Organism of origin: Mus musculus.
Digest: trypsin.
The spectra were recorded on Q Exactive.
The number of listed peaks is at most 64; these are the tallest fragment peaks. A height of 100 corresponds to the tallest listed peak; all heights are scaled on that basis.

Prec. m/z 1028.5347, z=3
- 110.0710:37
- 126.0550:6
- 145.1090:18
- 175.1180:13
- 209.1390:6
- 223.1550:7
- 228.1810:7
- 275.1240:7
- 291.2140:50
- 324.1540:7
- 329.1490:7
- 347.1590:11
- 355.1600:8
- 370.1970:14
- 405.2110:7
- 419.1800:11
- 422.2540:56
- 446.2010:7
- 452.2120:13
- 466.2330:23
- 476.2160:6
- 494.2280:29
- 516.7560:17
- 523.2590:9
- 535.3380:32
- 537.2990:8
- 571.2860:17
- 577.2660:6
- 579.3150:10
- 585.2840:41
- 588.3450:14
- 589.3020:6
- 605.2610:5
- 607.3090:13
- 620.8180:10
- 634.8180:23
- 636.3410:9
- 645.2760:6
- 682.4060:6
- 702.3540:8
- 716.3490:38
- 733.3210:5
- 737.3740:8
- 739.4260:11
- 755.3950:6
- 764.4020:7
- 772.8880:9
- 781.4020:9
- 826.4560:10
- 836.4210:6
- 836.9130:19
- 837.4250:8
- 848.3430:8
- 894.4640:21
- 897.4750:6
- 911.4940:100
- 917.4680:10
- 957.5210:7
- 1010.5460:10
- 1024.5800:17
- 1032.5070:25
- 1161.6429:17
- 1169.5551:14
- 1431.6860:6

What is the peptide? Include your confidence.
[+144.1021]-GC[+57.0215]GPEK[+144.1021]DHVYLQLHHLPPEQLATR
Assignment confidence: secure

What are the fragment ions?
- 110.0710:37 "imm(H)"
- 126.0550:6 "?"
- 145.1090:18 "intact tag"
- 175.1180:13 "y1"
- 209.1390:6 "?"
- 223.1550:7 "?"
- 228.1810:7 "?"
- 275.1240:7 "HH internal"
- 291.2140:50 "?"
- 324.1540:7 "PPE internal"
- 329.1490:7 "?"
- 347.1590:11 "?"
- 355.1600:8 "PEQ internal"
- 370.1970:14 "?"
- 405.2110:7 "YLQ internal"
- 419.1800:11 "b3"
- 422.2540:56 "?"
- 446.2010:7 "?"
- 452.2120:13 "PPEQ internal"
- 466.2330:23 "?"
- 476.2160:6 "?"
- 494.2280:29 "?"
- 516.7560:17 "b7 2+"
- 523.2590:9 "?"
- 535.3380:32 "?"
- 537.2990:8 "?"
- 571.2860:17 "?"
- 577.2660:6 "?"
- 579.3150:10 "?"
- 585.2840:41 "b8 2+"
- 588.3450:14 "y5"
- 589.3020:6 "?"
- 605.2610:5 "?"
- 607.3090:13 "?"
- 620.8180:10 "?"
- 634.8180:23 "b9 2+"
- 636.3410:9 "?"
- 645.2760:6 "b5"
- 682.4060:6 "?"
- 702.3540:8 "?"
- 716.3490:38 "b10 2+"
- 733.3210:5 "?"
- 737.3740:8 "?"
- 739.4260:11 "?"
- 755.3950:6 "?"
- 764.4020:7 "?"
- 772.8880:9 "b11 2+"
- 781.4020:9 "?"
- 826.4560:10 "?"
- 836.4210:6 "?"
- 836.9130:19 "b12 2+"
- 837.4250:8 "?"
- 848.3430:8 "?"
- 894.4640:21 "y8-NH3"
- 897.4750:6 "?"
- 911.4940:100 "y8"
- 917.4680:10 "b6"
- 957.5210:7 "?"
- 1010.5460:10 "?"
- 1024.5800:17 "y9"
- 1032.5070:25 "b7"
- 1161.6429:17 "y10"
- 1169.5551:14 "b8"
- 1431.6860:6 "b10"

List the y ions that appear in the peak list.
y1, y5, y8, y9 and y10.

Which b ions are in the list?
b3, b5, b6, b7, b8, b9, b10, b11 and b12.